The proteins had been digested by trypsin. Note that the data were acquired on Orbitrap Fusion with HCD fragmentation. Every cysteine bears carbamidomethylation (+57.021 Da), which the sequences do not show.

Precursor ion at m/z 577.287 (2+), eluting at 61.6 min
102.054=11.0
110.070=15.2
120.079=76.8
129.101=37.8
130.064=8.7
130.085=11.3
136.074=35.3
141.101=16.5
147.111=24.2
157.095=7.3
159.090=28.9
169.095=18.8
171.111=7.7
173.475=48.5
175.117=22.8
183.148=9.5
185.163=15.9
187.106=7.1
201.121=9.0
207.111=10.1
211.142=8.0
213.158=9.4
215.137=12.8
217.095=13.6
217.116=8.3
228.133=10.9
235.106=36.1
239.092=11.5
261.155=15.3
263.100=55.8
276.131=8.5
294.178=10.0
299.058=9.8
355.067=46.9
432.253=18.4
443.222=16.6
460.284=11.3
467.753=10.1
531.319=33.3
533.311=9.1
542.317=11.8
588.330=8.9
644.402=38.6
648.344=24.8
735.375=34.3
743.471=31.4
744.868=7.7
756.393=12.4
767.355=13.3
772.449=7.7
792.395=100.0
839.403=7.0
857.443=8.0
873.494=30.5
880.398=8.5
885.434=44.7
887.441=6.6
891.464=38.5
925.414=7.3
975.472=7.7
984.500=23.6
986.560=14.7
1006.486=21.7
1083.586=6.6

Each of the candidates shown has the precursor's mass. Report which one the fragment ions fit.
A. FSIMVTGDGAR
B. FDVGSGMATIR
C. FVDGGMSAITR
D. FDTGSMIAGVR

Selected: B, FDVGSGMATIR. In terms of matched b and y ions, the counts are 3 for A, 8 for B, 5 for C and 5 for D.

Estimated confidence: confident, 99%
Ion assignments: y8 = 792.395 | imm. F = 120.079 | b2 = 263.100 | y9 = 891.464 | a2 = 235.106 | y7 = 735.375 | y6 = 648.344 | y1 = 175.117 | y10 = 1006.486 | y4 = 460.284